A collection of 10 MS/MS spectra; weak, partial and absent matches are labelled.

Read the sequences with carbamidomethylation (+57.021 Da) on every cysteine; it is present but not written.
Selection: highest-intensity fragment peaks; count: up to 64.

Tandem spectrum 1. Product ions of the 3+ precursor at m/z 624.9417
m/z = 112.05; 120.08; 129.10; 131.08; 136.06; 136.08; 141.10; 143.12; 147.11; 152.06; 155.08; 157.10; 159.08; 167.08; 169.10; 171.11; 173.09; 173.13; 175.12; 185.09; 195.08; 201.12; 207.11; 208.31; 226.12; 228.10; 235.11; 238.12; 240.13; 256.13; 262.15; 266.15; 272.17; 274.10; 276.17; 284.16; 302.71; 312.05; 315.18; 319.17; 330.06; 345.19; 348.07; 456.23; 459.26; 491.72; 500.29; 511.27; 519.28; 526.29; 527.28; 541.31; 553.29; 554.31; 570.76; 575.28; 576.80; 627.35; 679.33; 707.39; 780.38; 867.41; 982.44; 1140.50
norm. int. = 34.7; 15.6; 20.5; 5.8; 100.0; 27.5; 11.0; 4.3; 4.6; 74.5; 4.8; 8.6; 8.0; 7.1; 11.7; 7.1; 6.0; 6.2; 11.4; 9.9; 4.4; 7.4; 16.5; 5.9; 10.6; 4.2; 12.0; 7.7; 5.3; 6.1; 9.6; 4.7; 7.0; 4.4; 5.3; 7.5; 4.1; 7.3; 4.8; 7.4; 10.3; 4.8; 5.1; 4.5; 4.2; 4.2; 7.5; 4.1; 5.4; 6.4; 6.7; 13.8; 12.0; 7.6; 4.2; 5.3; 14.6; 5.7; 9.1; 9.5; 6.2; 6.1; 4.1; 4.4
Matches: {"YATTVVSADSTGS[Phospho]PHGSR": 0.95}
PTMs: phosphorylation on S13
From protein: Annexin ANXC4 (NCU02139, Q7SE37)
Precursor neutral mass: 1871.803 Da
Explained peaks: 136.08 [imm Y]; 175.12 [y1]; 207.11 [a2]; 235.11 [b2]; 262.15 [y2]; 274.10 [internal SAD]; 319.17 [y3]; 456.23 [y4]; 491.72 [y10-98^2]; 553.29 [y5]; 570.76 [y12-98^2]; 679.33 [y7-98]; 780.38 [y8-98]; 867.41 [y9-98]; 982.44 [y10-98]; 1140.50 [y12-98]

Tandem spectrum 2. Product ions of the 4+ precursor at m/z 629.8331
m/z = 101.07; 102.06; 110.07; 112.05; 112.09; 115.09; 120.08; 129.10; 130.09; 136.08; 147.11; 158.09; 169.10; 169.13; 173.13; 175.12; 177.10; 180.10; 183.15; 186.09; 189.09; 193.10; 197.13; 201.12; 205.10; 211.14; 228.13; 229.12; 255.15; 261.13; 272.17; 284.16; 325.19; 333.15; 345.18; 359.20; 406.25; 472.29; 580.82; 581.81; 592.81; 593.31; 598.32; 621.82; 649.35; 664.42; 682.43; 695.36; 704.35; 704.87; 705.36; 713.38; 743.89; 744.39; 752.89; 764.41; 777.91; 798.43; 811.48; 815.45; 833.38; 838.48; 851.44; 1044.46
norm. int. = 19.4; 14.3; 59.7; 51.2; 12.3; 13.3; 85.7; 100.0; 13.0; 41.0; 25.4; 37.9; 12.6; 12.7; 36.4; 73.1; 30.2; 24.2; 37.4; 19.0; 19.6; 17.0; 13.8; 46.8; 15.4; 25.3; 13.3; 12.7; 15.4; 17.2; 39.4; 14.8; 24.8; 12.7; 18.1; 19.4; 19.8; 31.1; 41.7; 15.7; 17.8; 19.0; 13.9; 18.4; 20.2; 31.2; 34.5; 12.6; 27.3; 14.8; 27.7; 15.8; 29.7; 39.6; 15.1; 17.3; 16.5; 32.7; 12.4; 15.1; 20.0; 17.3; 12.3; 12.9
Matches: {"KKEDSISLNS[Phospho]PLNISQPLISPR": 0.50, "KKEDSIS[Phospho]LNSPLNISQPLISPR": 0.15, "KKEDS[Phospho]ISLNSPLNISQPLISPR": 0.15, "KKEDSISLNSPLNIS[Phospho]QPLISPR": 0.10}
These differ only in where the modification sits.
From protein: Rho GTPase activator (NCU00196, U9W393)
Precursor neutral mass: 2515.303 Da
Explained peaks under the best match: 101.07 [imm Q]; 102.06 [imm E]; 112.09 [imm R-17]; 129.10 [b2^2]; 158.09 [y1-17]; 175.12 [y1]; 228.13 [y4-17^2]; 255.15 [y2-17]; 272.17 [y2]; 325.19 [internal PLN]; 359.20 [y3]; 472.29 [y4]; 664.42 [y6-18]; 682.43 [y6]; 704.87 [b13-98^2]

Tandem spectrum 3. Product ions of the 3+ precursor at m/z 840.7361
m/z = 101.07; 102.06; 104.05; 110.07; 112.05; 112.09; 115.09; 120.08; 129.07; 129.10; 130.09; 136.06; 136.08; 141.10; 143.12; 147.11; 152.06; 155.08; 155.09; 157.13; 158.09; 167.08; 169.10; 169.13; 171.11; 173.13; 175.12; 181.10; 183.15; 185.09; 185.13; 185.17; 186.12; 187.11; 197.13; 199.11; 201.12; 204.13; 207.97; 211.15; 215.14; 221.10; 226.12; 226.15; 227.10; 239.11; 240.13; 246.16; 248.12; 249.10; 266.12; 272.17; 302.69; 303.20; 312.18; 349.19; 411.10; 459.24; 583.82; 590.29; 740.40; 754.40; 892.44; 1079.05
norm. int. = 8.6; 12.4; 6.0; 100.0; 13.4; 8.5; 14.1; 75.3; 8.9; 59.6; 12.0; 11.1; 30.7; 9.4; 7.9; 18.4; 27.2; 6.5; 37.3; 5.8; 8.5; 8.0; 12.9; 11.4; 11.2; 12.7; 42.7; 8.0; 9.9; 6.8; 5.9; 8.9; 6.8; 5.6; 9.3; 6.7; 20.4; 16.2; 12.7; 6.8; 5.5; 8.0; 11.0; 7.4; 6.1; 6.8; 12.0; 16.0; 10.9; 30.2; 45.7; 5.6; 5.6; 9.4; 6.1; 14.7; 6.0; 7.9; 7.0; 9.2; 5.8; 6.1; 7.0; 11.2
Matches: {"HQPPATPGREHTS[Phospho]ALQDTAAAVGK": 0.25, "HQPPATPGREHT[Phospho]SALQDTAAAVGK": 0.15, "HQPPAT[Phospho]PGREHTSALQDTAAAVGK": 0.10, "HQPPATPGREHTSALQDT[Phospho]AAAVGK": 0.05}
These differ only in where the modification sits.
Precursor neutral mass: 2519.186 Da
Explained peaks under the best match: 101.07 [imm Q]; 102.06 [imm E]; 110.07 [imm H]; 112.09 [imm R-17]; 129.10 [y1-18]; 130.09 [y1-17]; 147.11 [y1]; 186.12 [y2-18]; 187.11 [y2-17]; 204.13 [y2]; 248.12 [b2-18]; 249.10 [b2-17]; 266.12 [b2]; 303.20 [y3]; 1079.05 [y22-98^2]

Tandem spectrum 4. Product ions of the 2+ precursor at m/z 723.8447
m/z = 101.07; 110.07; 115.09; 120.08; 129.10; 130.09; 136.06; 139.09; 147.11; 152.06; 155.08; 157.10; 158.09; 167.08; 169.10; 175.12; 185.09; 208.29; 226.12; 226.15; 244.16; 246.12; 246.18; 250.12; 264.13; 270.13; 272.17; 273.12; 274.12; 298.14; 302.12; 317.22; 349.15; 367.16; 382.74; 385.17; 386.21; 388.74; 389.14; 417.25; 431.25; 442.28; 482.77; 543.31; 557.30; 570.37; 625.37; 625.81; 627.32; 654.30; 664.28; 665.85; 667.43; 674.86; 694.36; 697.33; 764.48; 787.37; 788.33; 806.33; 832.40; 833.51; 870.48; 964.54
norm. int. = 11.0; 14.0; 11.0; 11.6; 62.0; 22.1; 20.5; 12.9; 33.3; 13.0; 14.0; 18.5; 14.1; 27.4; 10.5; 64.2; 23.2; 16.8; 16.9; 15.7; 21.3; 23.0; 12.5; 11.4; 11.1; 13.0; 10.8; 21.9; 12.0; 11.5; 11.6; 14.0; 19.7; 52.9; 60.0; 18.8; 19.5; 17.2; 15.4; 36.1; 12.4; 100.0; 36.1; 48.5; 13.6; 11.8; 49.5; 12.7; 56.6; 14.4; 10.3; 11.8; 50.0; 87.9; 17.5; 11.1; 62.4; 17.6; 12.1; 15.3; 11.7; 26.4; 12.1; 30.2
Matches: {"[Gln->pyro-Glu]-QATTMS[Phospho]PPKPAVR": 0.99}
PTMs: cyclisation to pyroglutamate on the N-terminus and phosphorylation on S6
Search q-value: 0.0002
From protein: Stress activated MAP kinase interacting protein Sin1 (NCU00324, Q7RZP0)
Precursor neutral mass: 1445.675 Da
Explained peaks: 101.07 [imm Q]; 155.08 [a2]; 158.09 [y1-17]; 169.10 [internal PA]; 175.12 [y1]; 226.15 [internal PK]; 367.16 [b4-18]; 382.74 [y7^2]; 385.17 [b4]; 417.25 [y8-98^2]; 442.28 [y4]; 482.77 [y9-98^2]; 570.37 [y5]; 667.43 [y6]; 674.86 [precursor-98^2]; 764.48 [y7]; 964.54 [y9-98]

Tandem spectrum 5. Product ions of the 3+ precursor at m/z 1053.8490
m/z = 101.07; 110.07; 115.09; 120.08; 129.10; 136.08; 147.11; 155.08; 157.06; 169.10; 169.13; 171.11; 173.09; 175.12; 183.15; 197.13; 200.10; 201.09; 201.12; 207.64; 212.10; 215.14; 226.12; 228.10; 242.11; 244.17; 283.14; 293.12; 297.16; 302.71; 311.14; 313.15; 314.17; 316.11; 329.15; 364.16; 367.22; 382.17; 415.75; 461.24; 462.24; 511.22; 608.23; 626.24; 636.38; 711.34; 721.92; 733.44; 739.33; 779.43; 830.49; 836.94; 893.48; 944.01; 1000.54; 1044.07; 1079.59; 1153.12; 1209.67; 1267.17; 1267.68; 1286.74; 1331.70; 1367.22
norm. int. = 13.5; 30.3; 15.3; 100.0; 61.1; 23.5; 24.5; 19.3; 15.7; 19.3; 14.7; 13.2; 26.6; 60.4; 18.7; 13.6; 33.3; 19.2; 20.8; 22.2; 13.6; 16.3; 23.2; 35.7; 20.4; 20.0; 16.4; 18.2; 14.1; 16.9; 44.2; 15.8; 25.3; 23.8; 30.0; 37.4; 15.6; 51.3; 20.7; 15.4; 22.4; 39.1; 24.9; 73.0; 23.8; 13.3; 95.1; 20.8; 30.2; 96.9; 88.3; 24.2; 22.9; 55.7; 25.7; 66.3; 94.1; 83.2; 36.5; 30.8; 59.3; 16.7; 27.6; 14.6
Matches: {"SS[Phospho]ATAEDLFASITLDDRPSGSKPPPPPVAR": 0.75, "S[Phospho]SATAEDLFASITLDDRPSGSKPPPPPVAR": 0.15, "SSAT[Phospho]AEDLFASITLDDRPSGSKPPPPPVAR": 0.05}
These differ only in where the modification sits.
From protein: Pal1-domain-containing protein (NCU00687, Q7SHW7)
Precursor neutral mass: 3158.525 Da
Explained peaks under the best match: 120.08 [imm F]; 155.08 [internal AT-18]; 157.06 [b2-98]; 169.13 [internal PV-28]; 171.11 [internal VA]; 173.09 [internal AT]; 175.12 [y1]; 197.13 [internal PV]; 201.09 [internal AE]; 201.12 [internal SI]; 215.14 [internal IT]; 228.10 [b3-98]; 242.11 [internal PSG]; 329.15 [b4-98]; 367.22 [y7^2]; 415.75 [y8^2]; 636.38 [y6]; 721.92 [y14^2]; 733.44 [y7]; 779.43 [y15^2]; 830.49 [y8]; 836.94 [y16^2]; 893.48 [y17^2]; 944.01 [y18^2]; 1000.54 [y19^2]; 1044.07 [y20^2]; 1079.59 [y21^2]; 1153.12 [y22^2]; 1209.67 [y23^2]; 1267.17 [y24^2]; 1267.68 [y24^2 M+1]; 1286.74 [y13]; 1331.70 [y25^2]; 1367.22 [y26^2]

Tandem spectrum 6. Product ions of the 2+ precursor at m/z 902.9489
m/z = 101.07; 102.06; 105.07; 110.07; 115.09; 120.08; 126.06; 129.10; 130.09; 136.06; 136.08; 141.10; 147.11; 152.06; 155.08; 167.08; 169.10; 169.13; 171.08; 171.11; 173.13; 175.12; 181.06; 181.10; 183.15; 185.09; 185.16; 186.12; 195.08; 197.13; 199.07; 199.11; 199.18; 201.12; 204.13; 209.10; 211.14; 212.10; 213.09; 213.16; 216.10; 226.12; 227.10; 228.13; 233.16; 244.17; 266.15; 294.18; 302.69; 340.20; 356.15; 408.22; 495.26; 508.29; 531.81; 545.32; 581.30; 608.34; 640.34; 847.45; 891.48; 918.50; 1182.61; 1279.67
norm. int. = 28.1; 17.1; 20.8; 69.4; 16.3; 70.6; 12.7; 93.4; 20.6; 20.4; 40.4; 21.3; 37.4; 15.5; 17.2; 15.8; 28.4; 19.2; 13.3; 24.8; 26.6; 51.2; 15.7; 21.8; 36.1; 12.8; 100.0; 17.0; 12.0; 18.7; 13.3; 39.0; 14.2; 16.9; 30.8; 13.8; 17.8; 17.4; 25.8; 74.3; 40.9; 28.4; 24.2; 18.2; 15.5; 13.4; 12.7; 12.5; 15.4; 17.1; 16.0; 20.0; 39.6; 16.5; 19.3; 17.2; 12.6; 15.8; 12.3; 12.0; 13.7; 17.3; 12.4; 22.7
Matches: {"LVSQPTYAS[Phospho]GLISGFGK": 0.90, "LVSQPT[Phospho]YASGLISGFGK": 0.10}
These differ only in where the modification sits.
PTMs: phosphorylation on S9
From protein: Mitochondrial phosphate carrier protein (NCU05390, Q1K8S4)
Precursor neutral mass: 1803.883 Da
Explained peaks under the best match: 101.07 [imm Q]; 120.08 [imm F]; 129.10 [y1-18]; 130.09 [y1-17]; 136.08 [imm Y]; 147.11 [y1]; 185.16 [a2]; 186.12 [y2-18]; 204.13 [y2]; 213.16 [b2]; 408.22 [y4]; 495.26 [y5]; 608.34 [y6]; 640.34 [y13-98^2]; 918.50 [y10-98]; 1279.67 [y13-98]

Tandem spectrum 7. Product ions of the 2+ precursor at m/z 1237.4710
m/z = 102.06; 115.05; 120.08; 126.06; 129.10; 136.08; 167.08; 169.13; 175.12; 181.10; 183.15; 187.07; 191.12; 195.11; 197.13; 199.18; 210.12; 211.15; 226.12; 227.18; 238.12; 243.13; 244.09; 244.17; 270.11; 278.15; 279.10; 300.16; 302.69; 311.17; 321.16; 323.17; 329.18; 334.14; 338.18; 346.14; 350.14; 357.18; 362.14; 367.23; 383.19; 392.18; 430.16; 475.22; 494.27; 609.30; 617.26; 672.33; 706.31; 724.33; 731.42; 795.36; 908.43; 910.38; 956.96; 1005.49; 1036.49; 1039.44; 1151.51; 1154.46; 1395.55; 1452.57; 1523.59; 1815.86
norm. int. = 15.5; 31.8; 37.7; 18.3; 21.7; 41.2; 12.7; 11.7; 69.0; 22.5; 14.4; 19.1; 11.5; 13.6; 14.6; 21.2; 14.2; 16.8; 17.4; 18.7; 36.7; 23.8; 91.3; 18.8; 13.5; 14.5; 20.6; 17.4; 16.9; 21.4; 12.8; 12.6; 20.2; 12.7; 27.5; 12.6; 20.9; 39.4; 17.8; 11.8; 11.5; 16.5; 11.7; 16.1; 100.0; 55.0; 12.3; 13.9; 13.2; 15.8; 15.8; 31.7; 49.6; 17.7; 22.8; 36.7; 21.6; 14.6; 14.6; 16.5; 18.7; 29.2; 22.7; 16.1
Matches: {"GGELYDAFAGGS[Phospho]DDEDADDGVYR": 0.99}
PTMs: phosphorylation on S12
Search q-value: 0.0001
From protein: Kex2 (NCU03219, V5IPW5)
Precursor neutral mass: 2472.927 Da
Explained peaks: 102.06 [imm E]; 115.05 [b2]; 120.08 [imm F]; 136.08 [imm Y]; 175.12 [y1]; 187.07 [internal GE]; 243.13 [internal EL]; 244.09 [b3]; 279.10 [internal YD]; 300.16 [internal GEL]; 321.16 [y2-17]; 329.18 [a4]; 334.14 [internal DAF]; 338.18 [y2]; 350.14 [internal YDA]; 357.18 [b4]; 392.18 [internal LYD]; 494.27 [y4]; 609.30 [y5]; 617.26 [b6-18]; 706.31 [b7]; 724.33 [y6]; 795.36 [y7]; 910.38 [y8]; 1039.44 [y9]; 1154.46 [y10]; 1523.59 [y15-98]

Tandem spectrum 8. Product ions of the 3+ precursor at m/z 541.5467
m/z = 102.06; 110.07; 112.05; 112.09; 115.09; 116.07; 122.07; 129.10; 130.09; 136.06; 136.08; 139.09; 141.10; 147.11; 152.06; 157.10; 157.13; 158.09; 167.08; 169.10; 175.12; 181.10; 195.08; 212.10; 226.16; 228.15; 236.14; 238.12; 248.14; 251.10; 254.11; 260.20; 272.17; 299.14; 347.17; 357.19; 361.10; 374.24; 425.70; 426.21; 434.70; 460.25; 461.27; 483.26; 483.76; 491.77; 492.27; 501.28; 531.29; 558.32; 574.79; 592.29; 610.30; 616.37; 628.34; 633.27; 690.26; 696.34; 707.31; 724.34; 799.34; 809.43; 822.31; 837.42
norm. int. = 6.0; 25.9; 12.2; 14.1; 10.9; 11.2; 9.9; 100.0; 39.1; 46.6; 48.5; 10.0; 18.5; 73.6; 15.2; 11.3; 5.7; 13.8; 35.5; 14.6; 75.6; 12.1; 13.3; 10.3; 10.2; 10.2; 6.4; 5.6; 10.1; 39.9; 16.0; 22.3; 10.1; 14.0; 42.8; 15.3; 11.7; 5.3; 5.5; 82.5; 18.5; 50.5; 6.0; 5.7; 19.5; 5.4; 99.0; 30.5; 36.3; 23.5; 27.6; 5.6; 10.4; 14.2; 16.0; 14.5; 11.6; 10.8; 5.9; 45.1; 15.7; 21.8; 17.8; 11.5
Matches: {"DYS[Phospho]REPS[Phospho]PALGDR": 0.98}
PTMs: phosphorylation on S3 and phosphorylation on S7
From protein: RRM domain-containing protein (NCU09901, Q7S0E6)
Precursor neutral mass: 1621.618 Da
Explained peaks: 102.06 [imm E]; 112.09 [imm R-17]; 136.08 [imm Y]; 158.09 [y1-17]; 175.12 [y1]; 251.10 [a2]; 347.17 [y3]; 460.25 [y4]; 531.29 [y5]; 628.34 [y6]; 633.27 [b5-98]

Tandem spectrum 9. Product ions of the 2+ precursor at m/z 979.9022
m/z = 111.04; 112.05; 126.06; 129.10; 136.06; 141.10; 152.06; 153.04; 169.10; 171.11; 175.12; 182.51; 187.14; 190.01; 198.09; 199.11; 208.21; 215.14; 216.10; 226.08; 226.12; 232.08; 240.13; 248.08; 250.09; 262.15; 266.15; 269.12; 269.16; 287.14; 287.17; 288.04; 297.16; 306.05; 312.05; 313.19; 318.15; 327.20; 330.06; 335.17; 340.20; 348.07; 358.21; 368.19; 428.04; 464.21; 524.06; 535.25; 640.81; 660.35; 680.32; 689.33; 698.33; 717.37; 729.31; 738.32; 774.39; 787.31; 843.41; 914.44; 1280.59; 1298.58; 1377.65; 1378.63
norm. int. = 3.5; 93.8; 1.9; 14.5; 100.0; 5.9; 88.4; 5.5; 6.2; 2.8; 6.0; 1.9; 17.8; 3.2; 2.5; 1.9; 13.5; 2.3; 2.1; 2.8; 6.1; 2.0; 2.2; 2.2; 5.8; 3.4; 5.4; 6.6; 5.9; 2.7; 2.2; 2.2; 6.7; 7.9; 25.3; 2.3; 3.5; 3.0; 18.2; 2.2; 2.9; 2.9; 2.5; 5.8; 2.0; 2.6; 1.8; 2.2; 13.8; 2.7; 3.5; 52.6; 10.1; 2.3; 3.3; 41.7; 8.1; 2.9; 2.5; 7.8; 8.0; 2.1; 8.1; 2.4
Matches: {"AGSVAPPAS[Phospho]EAS[Phospho]GGGGGGAVSR": 0.85, "AGS[Phospho]VAPPASEAS[Phospho]GGGGGGAVSR": 0.05}
These differ only in where the modification sits.
PTMs: phosphorylation on S9 and phosphorylation on S12
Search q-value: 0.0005
From protein: Nuclear condensin complex subunit 3 (NCU06216, Q7SBA7)
Precursor neutral mass: 1957.790 Da
Explained peaks under the best match: 175.12 [y1]; 198.09 [b3-18]; 216.10 [b3]; 262.15 [y2]; 297.16 [b4-18]; 368.19 [b5-18]; 660.35 [y8]; 717.37 [y9]; 738.32 [y17-98^2]; 774.39 [y10]; 787.31 [y17^2]; 843.41 [y11-98]; 914.44 [y12-98]

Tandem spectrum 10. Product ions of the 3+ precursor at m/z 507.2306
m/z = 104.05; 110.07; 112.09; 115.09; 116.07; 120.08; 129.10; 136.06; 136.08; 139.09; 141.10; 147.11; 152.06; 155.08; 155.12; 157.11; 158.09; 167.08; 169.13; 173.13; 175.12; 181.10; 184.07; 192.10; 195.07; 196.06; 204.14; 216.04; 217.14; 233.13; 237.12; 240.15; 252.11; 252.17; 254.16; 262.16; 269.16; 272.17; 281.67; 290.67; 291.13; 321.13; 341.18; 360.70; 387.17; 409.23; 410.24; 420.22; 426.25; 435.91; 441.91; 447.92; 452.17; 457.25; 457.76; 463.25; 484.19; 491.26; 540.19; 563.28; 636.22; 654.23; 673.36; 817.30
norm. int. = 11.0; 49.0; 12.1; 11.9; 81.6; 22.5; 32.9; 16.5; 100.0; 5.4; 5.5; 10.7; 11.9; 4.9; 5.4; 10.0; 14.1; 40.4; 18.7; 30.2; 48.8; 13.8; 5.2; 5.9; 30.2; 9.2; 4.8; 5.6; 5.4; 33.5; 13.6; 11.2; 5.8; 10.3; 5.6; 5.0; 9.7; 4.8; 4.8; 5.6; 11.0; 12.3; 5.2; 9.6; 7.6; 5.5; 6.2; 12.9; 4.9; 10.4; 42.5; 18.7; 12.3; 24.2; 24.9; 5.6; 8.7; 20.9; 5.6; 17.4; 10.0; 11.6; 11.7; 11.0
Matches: {"RRPS[Phospho]TAS[Phospho]IASASR": 0.65, "RRPST[Phospho]AS[Phospho]IASASR": 0.15, "RRPS[Phospho]T[Phospho]ASIASASR": 0.05}
These differ only in where the modification sits.
From protein: Hemolysin-III channel protein Izh2 (NCU04987, Q7S0E1)
Precursor neutral mass: 1518.670 Da
Explained peaks under the best match: 112.09 [imm R-17]; 157.11 [b2^2]; 158.09 [y1-17]; 175.12 [y1]; 237.12 [y5-18^2]; 240.15 [b4-98^2]; 262.16 [y2]; 290.67 [b5-98^2]; 420.22 [y4]; 491.26 [y5]; 673.36 [y7-98]

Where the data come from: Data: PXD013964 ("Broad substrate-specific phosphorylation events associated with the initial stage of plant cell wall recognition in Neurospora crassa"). The sample material stems from Neurospora crassa. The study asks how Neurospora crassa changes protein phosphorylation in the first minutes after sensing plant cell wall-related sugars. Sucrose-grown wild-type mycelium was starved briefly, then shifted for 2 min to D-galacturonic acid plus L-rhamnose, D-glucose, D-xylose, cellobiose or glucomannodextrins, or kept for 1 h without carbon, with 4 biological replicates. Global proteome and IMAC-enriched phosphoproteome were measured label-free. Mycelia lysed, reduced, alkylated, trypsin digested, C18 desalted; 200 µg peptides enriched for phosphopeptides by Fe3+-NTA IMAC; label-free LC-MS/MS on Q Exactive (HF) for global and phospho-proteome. The digestion used trypsin.